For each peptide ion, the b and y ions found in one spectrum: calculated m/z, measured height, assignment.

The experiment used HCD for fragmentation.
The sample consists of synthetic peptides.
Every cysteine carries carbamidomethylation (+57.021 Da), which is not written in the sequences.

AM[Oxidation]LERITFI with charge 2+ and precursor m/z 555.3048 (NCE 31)
132.102 <200> (y1)
219.080 <350> (b2)
279.170 <310> (y2)
309.157 <50> (b5²⁺)
332.164 <30> (b3)
365.699 <40> (b6²⁺)
380.218 <20> (y3)
416.223 <90> (b7²⁺)
489.758 <20> (b8²⁺)
617.308 <120> (b5)
649.403 <110> (y5)
730.392 <120> (b6)
778.446 <330> (y6)
831.439 <450> (b7)
891.530 <999> (y7)
978.508 <240> (b8)
1038.565 <20> (y8)

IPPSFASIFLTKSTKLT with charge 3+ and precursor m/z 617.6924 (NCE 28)
120.066 <40> (y1)
211.144 <300> (b2)
233.150 <40> (y2)
549.324 <60> (y5)
655.390 <20> (y12²⁺)
677.419 <40> (y6)
700.366 <40> (b7)
728.924 <40> (y13²⁺)
772.440 <60> (y14²⁺)
778.467 <60> (y7)
809.964 <80> (b15²⁺)
813.451 <20> (b8)
820.967 <999> (y15²⁺)
869.493 <120> (y16²⁺)
891.551 <40> (y8)
1038.619 <40> (y9)

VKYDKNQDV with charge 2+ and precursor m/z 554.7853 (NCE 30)
118.086 <30> (y1)
228.171 <320> (b2)
233.113 <50> (y2)
391.234 <80> (b3)
475.215 <60> (y4)
496.246 <300> (b8²⁺)
505.251 <599> (y8²⁺)
506.261 <30> (b4)
603.310 <90> (y5)
718.337 <180> (y6)
881.400 <999> (y7)
1009.495 <50> (y8)

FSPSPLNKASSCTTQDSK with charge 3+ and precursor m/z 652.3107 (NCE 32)
147.113 <107> (y1)
234.145 <333> (y2)
235.108 <172> (b2)
349.172 <64> (y3)
419.193 <11> (b4)
477.230 <54> (y4)
578.278 <118> (y5)
606.780 <54> (y11²⁺)
663.801 <204> (y12²⁺)
679.326 <107> (y6)
720.343 <118> (y13²⁺)
768.870 <999> (y14²⁺)
803.880 <64> (b15²⁺)
812.386 <311> (y15²⁺)
839.356 <54> (y7)
860.912 <258> (y16²⁺)
904.428 <54> (y17²⁺)
904.910 <64> (b17²⁺)
926.388 <97> (y8)
1013.420 <204> (y9)
1084.458 <236> (y10)
1212.552 <54> (y11)
1326.595 <54> (y12)

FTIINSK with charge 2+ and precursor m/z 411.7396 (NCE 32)
147.113 <180> (y1)
234.145 <470> (y2)
249.123 <280> (b2)
287.682 <20> (y5²⁺)
338.205 <20> (y6²⁺)
348.188 <999> (y3)
461.272 <889> (y4)
574.356 <939> (y5)
675.404 <629> (y6)

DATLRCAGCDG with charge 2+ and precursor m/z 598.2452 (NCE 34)
187.071 <759> (b2)
191.066 <859> (y2)
288.119 <549> (b3)
351.097 <430> (y3)
359.171 <30> (b6²⁺)
394.690 <40> (b7²⁺)
401.203 <30> (b4)
408.118 <130> (y4)
423.200 <130> (b8²⁺)
479.155 <50> (y5)
503.216 <30> (b9²⁺)
505.213 <30> (y9²⁺)
557.304 <450> (b5)
639.186 <60> (y6)
717.335 <280> (b6)
788.372 <749> (b7)
795.287 <669> (y7)
845.393 <999> (b8)
908.371 <519> (y8)
1005.424 <450> (b9)
1009.419 <500> (y9)

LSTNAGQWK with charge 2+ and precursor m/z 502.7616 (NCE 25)
147.113 <128> (y1)
201.123 <461> (b2)
333.192 <166> (y2)
352.180 <38> (y6²⁺)
402.704 <282> (y7²⁺)
416.214 <26> (b4)
446.220 <64> (y8²⁺)
461.251 <38> (y3)
487.251 <64> (b5)
518.272 <435> (y4)
589.309 <359> (y5)
703.352 <435> (y6)
804.400 <999> (y7)
858.410 <51> (b8)
891.432 <717> (y8)

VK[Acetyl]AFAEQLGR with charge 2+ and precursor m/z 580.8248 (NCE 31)
175.119 <20> (y1)
232.140 <30> (y2)
270.181 <360> (b2)
341.218 <160> (b3)
345.224 <30> (y3)
473.283 <60> (y4)
488.287 <10> (b4)
531.291 <80> (y9²⁺)
602.326 <90> (y5)
673.363 <190> (y6)
820.431 <390> (y7)
891.468 <999> (y8)
1061.574 <50> (y9)

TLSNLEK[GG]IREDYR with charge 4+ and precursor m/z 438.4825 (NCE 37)
175.119 <100> (y1)
215.139 <100> (b2)
302.171 <10> (b3)
338.182 <999> (y2)
369.680 <20> (y5²⁺)
416.214 <10> (b4)
426.222 <70> (y6²⁺)
453.209 <10> (y3)
507.285 <10> (b8²⁺)
547.291 <90> (y7²⁺)
582.252 <30> (y4)
611.812 <120> (y8²⁺)
668.354 <100> (y9²⁺)
725.376 <40> (y10²⁺)
768.892 <50> (y11²⁺)

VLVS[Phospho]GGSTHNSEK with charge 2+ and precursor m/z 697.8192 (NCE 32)
147.113 <210> (y1)
213.160 <999> (b2)
276.155 <50> (y2)
363.187 <90> (y3)
477.230 <230> (y4)
542.209 <120> (y10²⁺)
614.289 <170> (y5)
648.285 <70> (y12²⁺)
680.302 <70> (b7)
715.337 <140> (y6)
802.369 <170> (y7)
859.390 <170> (y8)
916.412 <270> (y9)
1083.410 <210> (y10)
1182.479 <50> (y11)

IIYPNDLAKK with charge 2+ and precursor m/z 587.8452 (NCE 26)
147.113 <60> (y1)
227.175 <559> (b2)
275.208 <20> (y2)
390.239 <90> (b3)
393.229 <140> (y7²⁺)
459.329 <30> (y4)
474.761 <839> (y8²⁺)
531.303 <100> (y9²⁺)
688.399 <40> (y6)
785.452 <909> (y7)
948.515 <999> (y8)
1028.578 <10> (b9)
1061.599 <80> (y9)

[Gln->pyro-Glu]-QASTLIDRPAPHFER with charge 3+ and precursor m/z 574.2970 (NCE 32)
175.119 <80> (y1)
183.076 <40> (b2)
270.108 <40> (b3)
294.648 <30> (y4²⁺)
343.174 <100> (y5²⁺)
371.156 <120> (b4)
427.219 <20> (y7²⁺)
451.230 <110> (y3)
484.240 <40> (b5)
505.270 <330> (y8²⁺)
562.783 <430> (y9²⁺)
588.289 <80> (y4)
597.324 <20> (b6)
619.325 <999> (y10²⁺)
675.867 <659> (y11²⁺)
685.342 <150> (y5)
726.391 <200> (y12²⁺)
756.379 <20> (y6)
769.907 <110> (y13²⁺)
853.432 <110> (y7)
868.452 <30> (b8)
1009.533 <10> (y8)
1036.542 <60> (b10)

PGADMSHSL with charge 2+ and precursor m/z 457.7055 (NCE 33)
110.071 <999> (imm H)
132.102 <60> (y1)
155.081 <400> (b2)
219.134 <210> (y2)
226.119 <170> (b3)
341.146 <250> (b4)
348.642 <270> (b7²⁺)
356.193 <260> (y3)
392.158 <130> (b8²⁺)
443.225 <120> (y4)
559.218 <60> (b6)
574.265 <40> (y5)
760.329 <50> (y7)
817.351 <410> (y8)

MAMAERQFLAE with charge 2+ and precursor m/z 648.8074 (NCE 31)
148.060 <609> (y1)
203.085 <749> (b2)
219.098 <999> (y2)
332.182 <70> (y3)
334.125 <210> (b3)
405.162 <40> (b4)
409.686 <200> (b7²⁺)
483.220 <210> (b8²⁺)
539.762 <20> (b9²⁺)
575.281 <30> (b10²⁺)
690.306 <110> (b6)
818.365 <290> (b7)
892.452 <210> (y7)
963.489 <529> (y8)
965.433 <729> (b8)
1078.517 <649> (b9)
1094.530 <519> (y9)
1149.554 <200> (b10)
1165.567 <250> (y10)